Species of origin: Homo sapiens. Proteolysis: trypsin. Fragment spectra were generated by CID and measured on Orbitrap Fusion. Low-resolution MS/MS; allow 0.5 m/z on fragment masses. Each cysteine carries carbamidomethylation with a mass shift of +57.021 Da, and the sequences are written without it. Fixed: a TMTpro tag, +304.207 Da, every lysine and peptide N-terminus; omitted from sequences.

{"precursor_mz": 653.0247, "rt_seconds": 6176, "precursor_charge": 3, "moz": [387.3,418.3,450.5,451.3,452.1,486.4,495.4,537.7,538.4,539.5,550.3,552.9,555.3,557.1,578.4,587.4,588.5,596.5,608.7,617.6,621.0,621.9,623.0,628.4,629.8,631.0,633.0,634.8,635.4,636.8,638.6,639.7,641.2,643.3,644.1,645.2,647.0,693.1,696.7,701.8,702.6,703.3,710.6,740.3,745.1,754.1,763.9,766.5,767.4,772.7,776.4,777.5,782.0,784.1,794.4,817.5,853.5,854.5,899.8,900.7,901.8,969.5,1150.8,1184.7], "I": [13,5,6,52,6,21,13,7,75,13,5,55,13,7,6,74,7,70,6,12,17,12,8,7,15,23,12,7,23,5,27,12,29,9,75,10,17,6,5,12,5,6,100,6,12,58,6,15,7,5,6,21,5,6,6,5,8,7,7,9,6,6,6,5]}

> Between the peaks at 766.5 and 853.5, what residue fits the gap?
That is a gap of 87.0, so it matches serine (S) (residue mass 87.0).

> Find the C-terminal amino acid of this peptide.
That is lysine (K).

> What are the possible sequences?
* LHFASEDSLDSK [99%]

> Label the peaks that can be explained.
451.3 y1
538.4 y2
766.5 y4
853.5 y5
1184.7 y8
628.4 y9^2+
418.3 b1
555.3 b2
387.3 b4^2+
495.4 b6^2+
552.9 b7^2+
596.5 b8^2+
710.6 b10^2+
754.1 b11^2+
635.4 y3-H2O
486.4 b6-H2O^2+
587.4 b8-H2O^2+
644.1 b9-H2O^2+
745.1 b11-H2O^2+
701.8 y10^2+ or b10-H2O^2+
647.0 prec-H2O^3+
452.1 y1 iso1
539.5 y2 iso1
767.4 y4 iso1

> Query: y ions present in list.
y1, y2, y4, y5, y8 and y9.

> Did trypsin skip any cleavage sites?
No missed sites.

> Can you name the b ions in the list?
b1, b2, b4, b6, b7, b8, b10 and b11.

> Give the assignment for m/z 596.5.
m/z 596.5 represents b8^2+, namely the first 8 residues (LHFASEDS), charge 2+.